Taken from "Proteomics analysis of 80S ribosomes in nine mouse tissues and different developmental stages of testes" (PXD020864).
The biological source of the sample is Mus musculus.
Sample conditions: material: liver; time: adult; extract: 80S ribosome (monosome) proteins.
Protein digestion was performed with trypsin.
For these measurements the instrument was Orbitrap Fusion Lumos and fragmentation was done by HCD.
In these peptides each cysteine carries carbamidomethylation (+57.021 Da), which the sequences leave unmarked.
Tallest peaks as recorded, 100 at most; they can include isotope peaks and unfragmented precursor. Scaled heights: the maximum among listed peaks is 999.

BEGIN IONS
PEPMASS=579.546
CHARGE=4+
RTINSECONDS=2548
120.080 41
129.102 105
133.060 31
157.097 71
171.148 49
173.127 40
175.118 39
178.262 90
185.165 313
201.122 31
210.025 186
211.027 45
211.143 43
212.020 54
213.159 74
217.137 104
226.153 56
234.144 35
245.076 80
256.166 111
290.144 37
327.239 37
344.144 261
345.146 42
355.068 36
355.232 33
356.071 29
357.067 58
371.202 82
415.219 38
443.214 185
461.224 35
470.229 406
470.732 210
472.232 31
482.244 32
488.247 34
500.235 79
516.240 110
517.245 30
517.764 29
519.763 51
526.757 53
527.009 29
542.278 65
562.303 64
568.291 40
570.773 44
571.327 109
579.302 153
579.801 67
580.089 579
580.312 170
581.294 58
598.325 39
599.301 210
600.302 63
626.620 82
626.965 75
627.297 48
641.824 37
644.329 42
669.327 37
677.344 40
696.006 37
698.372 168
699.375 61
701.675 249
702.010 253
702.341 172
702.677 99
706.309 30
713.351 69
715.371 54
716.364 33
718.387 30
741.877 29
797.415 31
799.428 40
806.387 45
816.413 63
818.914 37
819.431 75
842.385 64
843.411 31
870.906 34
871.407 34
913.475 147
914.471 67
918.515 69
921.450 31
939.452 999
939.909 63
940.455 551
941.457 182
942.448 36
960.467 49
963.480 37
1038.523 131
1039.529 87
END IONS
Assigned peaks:
939.45 y16^2
185.17 a2
702.01 y18^3 M+1
701.68 y18^3
702.34 y18^3 M+2
516.24 y4
702.68 y18^3 M+3
626.62 y16^3
213.16 b2
816.41 y7
715.37 y6
806.39 y14^2
211.14 b4-17^2
644.33 y5
120.08 F immonium
677.34 y12^2
568.29 y10^2
175.12 y1
669.33 y17^3
641.82 y11^2
290.14 y2
963.48 y8
871.41 y15^2 M+1
870.91 y15^2
482.24 y8^2
517.25 y4 M+1
741.88 y13^2
517.76 y9^2
Ranked matches:
1) LVPKHEEEAFTAFTAKPEDR (confidence 99%)
Modifications: none; Elemental formula: C104H159N27O33; Theoretical neutral mass: 2314.1594 Da; Intensity explained: 32%; Cleavages seen: 17 of 19; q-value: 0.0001; Protein: Small ribosomal subunit protein mS34 (Mrps34, Q9JIK9); Taxon: Mus musculus; Neutral mass: 2314.155 Da; Residues the ladder does not order: L1-V2, P17-E18
Looks chimeric with: VGVVDEVVPEDQVHSK, 3+, precursor 579.30. Ions: b2 157.10, y2 234.14, b3 256.17, b4 355.23, y3 371.20, y5 598.33, b6 599.30, b7 698.37, y6 713.35, y9 1038.52